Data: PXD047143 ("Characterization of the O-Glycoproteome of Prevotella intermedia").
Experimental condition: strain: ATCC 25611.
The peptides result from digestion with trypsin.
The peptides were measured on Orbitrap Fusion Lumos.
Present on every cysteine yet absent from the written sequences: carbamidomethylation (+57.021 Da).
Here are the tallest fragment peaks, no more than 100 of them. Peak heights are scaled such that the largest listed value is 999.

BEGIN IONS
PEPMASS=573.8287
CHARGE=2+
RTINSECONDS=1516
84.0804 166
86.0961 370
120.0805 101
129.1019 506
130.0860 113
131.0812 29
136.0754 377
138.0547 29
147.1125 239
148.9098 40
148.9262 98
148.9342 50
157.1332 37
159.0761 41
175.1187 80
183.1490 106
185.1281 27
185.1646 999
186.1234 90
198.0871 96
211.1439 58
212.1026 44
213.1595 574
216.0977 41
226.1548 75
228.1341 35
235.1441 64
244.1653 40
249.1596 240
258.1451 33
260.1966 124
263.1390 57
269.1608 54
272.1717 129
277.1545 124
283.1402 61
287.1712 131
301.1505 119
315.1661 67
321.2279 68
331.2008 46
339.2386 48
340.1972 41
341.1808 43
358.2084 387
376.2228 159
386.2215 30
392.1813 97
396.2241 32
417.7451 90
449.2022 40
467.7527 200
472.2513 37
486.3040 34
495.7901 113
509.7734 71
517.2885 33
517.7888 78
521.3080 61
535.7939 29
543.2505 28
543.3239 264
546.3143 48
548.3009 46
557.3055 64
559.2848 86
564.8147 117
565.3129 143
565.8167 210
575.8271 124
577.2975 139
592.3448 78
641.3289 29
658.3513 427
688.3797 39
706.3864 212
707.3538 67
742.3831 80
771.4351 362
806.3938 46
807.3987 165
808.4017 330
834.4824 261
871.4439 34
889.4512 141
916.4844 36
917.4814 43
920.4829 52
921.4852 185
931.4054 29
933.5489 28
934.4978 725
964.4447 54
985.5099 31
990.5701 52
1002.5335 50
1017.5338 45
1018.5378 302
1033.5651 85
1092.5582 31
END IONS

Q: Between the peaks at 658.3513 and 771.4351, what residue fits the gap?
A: They sit 113.0838 apart, and that matches leucine or isoleucine (L/I) (residue mass 113.0841).

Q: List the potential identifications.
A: IVYLDGKPNK
ID confidence: almost certain, 99%

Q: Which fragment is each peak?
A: 185.1646 -> a2; 934.4978 -> y8; 213.1595 -> b2; 129.1019 -> y1-H2O; 658.3513 -> y6; 358.2084 -> y3; 136.0754 -> imm. Y; 86.0961 -> imm. L/I; 771.4351 -> y7; 543.3239 -> y5; 249.1596 -> internal YL-CO; 147.1125 -> y1; 467.7527 -> y8++; 84.0804 -> imm. K-NH3; 376.2228 -> b3; 565.3129 -> precursor-NH3++; 277.1545 -> internal YL; 301.1505 -> internal DGK; 130.0860 -> y1-NH3; 392.1813 -> internal YLD; 186.1234 -> internal GK; 1033.5651 -> y9; 235.1441 -> internal VY-CO; 263.1390 -> internal VY; 212.1026 -> internal PN; 341.1808 -> y3-NH3; 340.1972 -> y3-H2O; 449.2022 -> internal YLDG; 916.4844 -> y8-H2O; 486.3040 -> y4; 517.2885 -> y9++; 386.2215 -> y7++; 641.3289 -> y6-NH3
Probably co-isolated: KPISFTPAER/2 at m/z 573.32, with 175.1187 -> y1; 226.1548 -> b2; 339.2386 -> b3; 472.2513 -> y4; 807.3987 -> y7; 920.4829 -> y8; 1017.5338 -> y9